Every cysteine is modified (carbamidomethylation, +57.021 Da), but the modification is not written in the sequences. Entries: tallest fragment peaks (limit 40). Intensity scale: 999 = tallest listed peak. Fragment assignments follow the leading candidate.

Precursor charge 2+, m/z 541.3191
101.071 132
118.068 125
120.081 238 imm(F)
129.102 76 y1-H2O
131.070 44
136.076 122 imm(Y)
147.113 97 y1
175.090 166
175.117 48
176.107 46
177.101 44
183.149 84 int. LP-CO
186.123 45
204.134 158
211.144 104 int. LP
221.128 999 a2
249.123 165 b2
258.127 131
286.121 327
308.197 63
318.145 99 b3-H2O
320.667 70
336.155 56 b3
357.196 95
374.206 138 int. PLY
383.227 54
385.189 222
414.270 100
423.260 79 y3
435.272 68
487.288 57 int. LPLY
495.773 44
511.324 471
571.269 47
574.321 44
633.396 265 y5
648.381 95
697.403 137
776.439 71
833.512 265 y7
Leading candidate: TFSLPLYLK (confidence 98%)
Modified residues: none | Calculated mass: 1080.6219 Da | Error: +1.6 ppm | Intensity explained: 50% | Cleavage: one end was not made by the enzyme | Order taken from the database: T1-F2, P5-L6, Y7-L8

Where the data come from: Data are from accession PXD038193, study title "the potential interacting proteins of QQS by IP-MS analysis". The sample comes from Arabidopsis thaliana. The sample: material: anthers; time: flower stage 12-15; genotype: QQS overexpression (35S:QQS-GFP); extract: anti-GFP immunoprecipitation. Protein digestion was performed with trypsin. Note that the data were acquired on LTQ with HCD fragmentation.